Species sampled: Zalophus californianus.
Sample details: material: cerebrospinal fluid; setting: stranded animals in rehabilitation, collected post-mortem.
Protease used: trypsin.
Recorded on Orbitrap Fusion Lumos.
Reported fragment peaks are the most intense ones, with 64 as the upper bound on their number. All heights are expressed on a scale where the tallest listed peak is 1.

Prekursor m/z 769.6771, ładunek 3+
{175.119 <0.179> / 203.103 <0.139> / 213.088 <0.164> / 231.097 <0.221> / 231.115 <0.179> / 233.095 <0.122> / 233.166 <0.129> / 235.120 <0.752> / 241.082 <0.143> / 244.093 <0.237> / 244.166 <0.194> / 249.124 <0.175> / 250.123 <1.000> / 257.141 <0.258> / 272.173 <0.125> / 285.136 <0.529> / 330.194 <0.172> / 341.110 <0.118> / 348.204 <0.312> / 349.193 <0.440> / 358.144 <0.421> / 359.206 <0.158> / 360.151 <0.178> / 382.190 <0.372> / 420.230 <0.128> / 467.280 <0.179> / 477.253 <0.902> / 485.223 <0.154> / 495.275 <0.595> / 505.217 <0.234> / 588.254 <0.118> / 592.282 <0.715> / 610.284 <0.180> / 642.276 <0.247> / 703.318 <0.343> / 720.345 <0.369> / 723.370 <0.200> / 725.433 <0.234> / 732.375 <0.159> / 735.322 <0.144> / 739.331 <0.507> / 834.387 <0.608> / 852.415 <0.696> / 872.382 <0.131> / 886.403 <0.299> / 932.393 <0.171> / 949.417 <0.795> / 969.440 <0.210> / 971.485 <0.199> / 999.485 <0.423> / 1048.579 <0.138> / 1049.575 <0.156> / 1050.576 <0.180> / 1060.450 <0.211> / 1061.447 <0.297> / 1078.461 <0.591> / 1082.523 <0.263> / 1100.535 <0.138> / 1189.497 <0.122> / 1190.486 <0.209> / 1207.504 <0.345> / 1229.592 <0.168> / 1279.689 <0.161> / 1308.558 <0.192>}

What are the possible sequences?
IPHFPMEFTEEDNQDGAVCK
Certainty: very high

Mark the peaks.
internal FT-18 231.115, y2-17 233.095, internal PH 235.120, internal QD 244.093, internal FT 249.124, y2 250.123, internal HF-28 257.141, internal HF 285.136, b3-18 330.194, b3 348.204, y3 349.193, internal PME 358.144, internal PHF 382.190, y4 420.230, a4 467.280, y5 477.253, b4 495.275, internal FPME 505.217, y6 592.282, internal PHFPM 610.284, y7-17 703.318, y7 720.345, b6 723.370, internal PHFPME 739.331, y8 834.387, b7 852.415, y9-17 932.393, y9 949.417, a8 971.485, b8 999.485, y10-18 1060.450, y10-17 1061.447, y10 1078.461, b9-18 1082.523, b9 1100.535, y11-18 1189.497, y11-17 1190.486, y11 1207.504, b10 1229.592, y12 1308.558

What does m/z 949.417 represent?
m/z 949.417 is identified as y9, representing the last 9 residues (DNQDGAVCK), charge 1+.

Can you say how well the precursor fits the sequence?
Compared with the calculated m/z (769.6734), the error amounts to +4.8 ppm.